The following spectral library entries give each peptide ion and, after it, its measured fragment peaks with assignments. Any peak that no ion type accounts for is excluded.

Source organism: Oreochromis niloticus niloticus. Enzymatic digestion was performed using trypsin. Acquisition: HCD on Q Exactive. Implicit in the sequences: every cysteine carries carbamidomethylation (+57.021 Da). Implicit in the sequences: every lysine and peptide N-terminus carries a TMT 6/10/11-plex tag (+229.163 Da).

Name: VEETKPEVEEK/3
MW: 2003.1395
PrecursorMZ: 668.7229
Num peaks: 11
230.171 999 whole tag
301.244 73 a1
329.239 128 b1
376.276 300 y1
458.282 60 b2
505.319 78 y2
523.318 137 b5^2+
587.323 78 b3
634.363 61 y3
838.459 110 y10^2+
959.526 202 y6
Chance of being right: 0.99

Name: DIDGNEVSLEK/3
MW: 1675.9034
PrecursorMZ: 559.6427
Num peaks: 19
102.055 567 E immonium
173.129 350 internal SL-CO
201.124 108 internal SL
230.170 547 whole tag
345.198 175 b1
376.276 999 y1
458.282 217 b2
487.309 106 y2-H2O
505.319 833 y2
573.309 359 b3
618.404 258 y3
630.331 232 b4
705.436 801 y4
716.380 115 a5
744.374 615 b5
804.504 70 y5
845.422 196 a6
873.417 711 b6
1041.505 114 b8-H2O
Chance of being right: 0.99

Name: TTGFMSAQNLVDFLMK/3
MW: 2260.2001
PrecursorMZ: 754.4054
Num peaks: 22
101.071 216 Q immonium
104.053 300 M immonium
120.081 999 F immonium
159.076 115 internal TG
200.103 157 internal AQ
200.139 127 internal NL-CO
228.134 174 internal NL
230.170 783 whole tag
243.108 164 internal QN
376.275 904 y1
489.287 94 b3
507.316 672 y2
620.400 267 y3
636.355 397 b4
767.394 290 b5
767.467 180 y4
854.426 248 b6
882.494 301 y5
925.463 220 b7
981.562 158 y6
1053.520 123 b8
1167.564 103 b9
Chance of being right: 0.99

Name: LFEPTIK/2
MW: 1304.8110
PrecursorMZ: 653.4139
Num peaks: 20
120.081 48 F immonium
199.108 28 internal PT
230.170 999 whole tag
315.260 248 a1
343.255 432 b1
376.276 409 y1
462.329 65 a2
489.361 151 y2
490.324 212 b2
590.409 49 y3
591.372 121 a3
619.367 421 b3
644.410 30 prec-H2O^2+
687.462 578 y4
798.494 42 y5-H2O
816.506 95 y5
817.468 45 b5
902.554 28 a6
930.551 57 b6
963.573 189 y6
Chance of being right: 0.99

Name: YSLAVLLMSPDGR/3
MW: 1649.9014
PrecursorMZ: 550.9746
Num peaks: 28
104.053 135 M immonium
112.087 46 R-NH3 immonium
136.075 53 Y immonium
158.092 103 y1-NH3
175.119 142 y1
185.092 54 internal SP
213.087 68 internal PD
215.114 65 y2-NH3
222.613 57 y4^2+
230.170 204 whole tag
232.140 954 y2
330.141 49 y3-NH3
347.167 55 y3
393.233 95 b1
427.193 117 y4-NH3
444.219 214 y4
480.265 200 b2
531.252 397 y5
565.354 69 a3
593.349 354 b3
636.390 55 a4
662.292 456 y6
664.386 999 b4
735.459 77 a5
763.454 772 b5
775.376 255 y7
876.538 246 b6
888.459 75 y8
Chance of being right: 0.99

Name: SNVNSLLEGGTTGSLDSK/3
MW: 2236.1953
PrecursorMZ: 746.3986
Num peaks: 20
230.170 999 whole tag
376.275 485 y1
431.245 128 b2
463.308 647 y2
530.314 203 b3
578.334 492 y3
644.358 199 b4
691.420 182 y4
703.395 87 a5
713.378 299 b5-H2O
731.388 507 b5
778.452 137 y5
816.475 99 a6
826.461 69 b6-H2O
835.472 382 y6
844.472 526 b6
936.520 130 y7
957.557 245 b7
1086.599 156 b8
1151.602 74 y10
Chance of being right: 0.90